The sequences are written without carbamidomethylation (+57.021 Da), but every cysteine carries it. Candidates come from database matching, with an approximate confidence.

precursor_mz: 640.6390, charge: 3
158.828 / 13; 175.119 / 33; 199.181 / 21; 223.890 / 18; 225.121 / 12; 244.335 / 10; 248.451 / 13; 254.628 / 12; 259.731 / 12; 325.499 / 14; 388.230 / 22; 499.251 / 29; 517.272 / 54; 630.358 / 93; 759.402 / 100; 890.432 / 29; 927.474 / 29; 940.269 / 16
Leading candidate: IQQELEDSSMELENVR 90%
Modified residues: none
Molecular formula: C78H130N22O32S
Precursor error: +0.5 ppm
Matched intensity: 70%
Backbone bonds with an ion: 7 of 15
Protein: Myosin-11 (nmy-1, Q20641)
Species: Caenorhabditis elegans
Assigned peaks:
- y1, 175.119
- b2-NH3, 225.121
- y3, 388.230
- b4, 499.251
- y4, 517.272
- y5, 630.358
- y6, 759.402
- y7, 890.432

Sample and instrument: The sample was prepared from Caenorhabditis elegans. Sample details: material: whole worm lysate, RNA bait pulldown; time: gravid adult; medium: NGM plates with E. coli HB101. Peptides were generated by digestion with trypsin. What were the spectra measured on? Q Exactive. The software merged each recognised isotope cluster into one peak at charge 1.